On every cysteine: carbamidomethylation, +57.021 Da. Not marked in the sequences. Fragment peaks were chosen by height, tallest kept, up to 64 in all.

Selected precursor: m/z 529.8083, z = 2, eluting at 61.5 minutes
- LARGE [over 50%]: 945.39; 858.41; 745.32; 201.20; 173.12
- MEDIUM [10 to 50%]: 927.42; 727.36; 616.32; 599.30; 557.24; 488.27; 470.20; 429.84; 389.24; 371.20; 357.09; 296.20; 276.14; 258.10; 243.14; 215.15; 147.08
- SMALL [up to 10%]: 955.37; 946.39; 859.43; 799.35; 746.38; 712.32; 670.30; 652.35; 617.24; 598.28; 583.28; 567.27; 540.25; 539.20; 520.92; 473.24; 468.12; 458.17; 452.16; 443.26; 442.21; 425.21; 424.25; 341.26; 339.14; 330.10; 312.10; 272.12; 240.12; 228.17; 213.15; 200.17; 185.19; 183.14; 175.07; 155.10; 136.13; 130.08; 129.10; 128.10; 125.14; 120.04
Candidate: LSIEQVIEK
Match confidence: 0.99
Next best: none in contention
Modifications: none | Theoretical neutral mass: 1057.6019 Da | Mass error: +0.1 ppm | Share of listed intensity explained: 80% | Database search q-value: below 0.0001 | Measured neutral mass: 1057.602 Da | Residues the ladder does not order: none
Annotation: y1-H2O (129.10), y1 (147.08), a2 (173.12), b2-H2O (183.14), b2 (201.20), y2-H2O (258.10), y2 (276.14), b3-H2O (296.20), y3-H2O (371.20), y3 (389.24), b4-H2O (425.21), y7 2+ (429.84), b4 (443.26), y4-H2O (470.20), y8 2+ (473.24), y4 (488.27), p-H2O 2+ (520.92), y5-H2O (598.28), y5-NH3 (599.30), y5 (616.32), y5 isotope (617.24), b6-H2O (652.35), b6 (670.30), y6-H2O (727.36), y6 (745.32), y6 isotope (746.38), y7 (858.41), y7 isotope (859.43), y8-H2O (927.42), y8 (945.39), y8 isotope (946.39)

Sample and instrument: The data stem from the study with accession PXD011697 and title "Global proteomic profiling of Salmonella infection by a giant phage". Origin (species): Salmonella phage SPN3US. The protease used was trypsin. The mass spectrometer was Orbitrap Fusion Lumos. Fragment m/z values are accurate only to about 0.5.